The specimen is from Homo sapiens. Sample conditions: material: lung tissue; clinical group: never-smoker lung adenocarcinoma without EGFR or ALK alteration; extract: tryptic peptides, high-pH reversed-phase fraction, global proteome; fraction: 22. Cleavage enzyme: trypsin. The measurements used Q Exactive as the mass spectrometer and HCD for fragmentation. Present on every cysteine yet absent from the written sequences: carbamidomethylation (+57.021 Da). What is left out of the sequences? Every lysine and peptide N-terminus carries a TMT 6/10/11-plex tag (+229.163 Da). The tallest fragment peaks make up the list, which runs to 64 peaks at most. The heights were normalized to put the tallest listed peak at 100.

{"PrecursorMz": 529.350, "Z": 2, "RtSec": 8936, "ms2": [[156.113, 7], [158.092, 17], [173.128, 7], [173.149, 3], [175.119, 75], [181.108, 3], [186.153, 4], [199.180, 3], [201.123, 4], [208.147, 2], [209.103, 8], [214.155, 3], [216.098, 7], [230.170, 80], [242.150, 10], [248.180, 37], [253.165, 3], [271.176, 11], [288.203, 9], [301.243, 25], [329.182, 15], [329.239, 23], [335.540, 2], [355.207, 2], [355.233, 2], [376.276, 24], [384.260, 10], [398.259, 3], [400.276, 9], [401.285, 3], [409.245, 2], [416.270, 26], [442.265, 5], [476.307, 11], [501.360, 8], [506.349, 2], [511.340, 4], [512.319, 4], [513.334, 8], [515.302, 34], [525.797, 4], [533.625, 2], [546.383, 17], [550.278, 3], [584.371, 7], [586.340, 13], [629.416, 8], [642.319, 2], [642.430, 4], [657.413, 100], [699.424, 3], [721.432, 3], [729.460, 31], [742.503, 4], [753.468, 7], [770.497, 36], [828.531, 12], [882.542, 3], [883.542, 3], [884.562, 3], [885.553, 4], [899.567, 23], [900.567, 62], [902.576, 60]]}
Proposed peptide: VSLQLLR
How sure: 0.90
Share of listed intensity explained: 57%
Taxon: Homo sapiens
Neutral mass: 1056.685 Da
Order taken from the database: L3-Q4
Peak assignments:
y1	175.119
y2	288.203
y3	401.285
y5	642.430
y6	729.460
b1	329.239
b2	416.270
b4	657.413
b5	770.497
y1-NH3	158.092
y2-NH3	271.176
y3-NH3	384.260
y4-NH3	512.319
b2-H2O	398.259
b3-H2O	511.340
b5-NH3	753.468
a1	301.243
a3	501.360
a4	629.416
a5	742.503
internal SL-CO	173.128
internal SL	201.123
internal LQ-CO	214.155
internal LQ	242.150
internal SLQ	329.182
internal LQL	355.233
internal SLQL	442.265
intact tag	230.170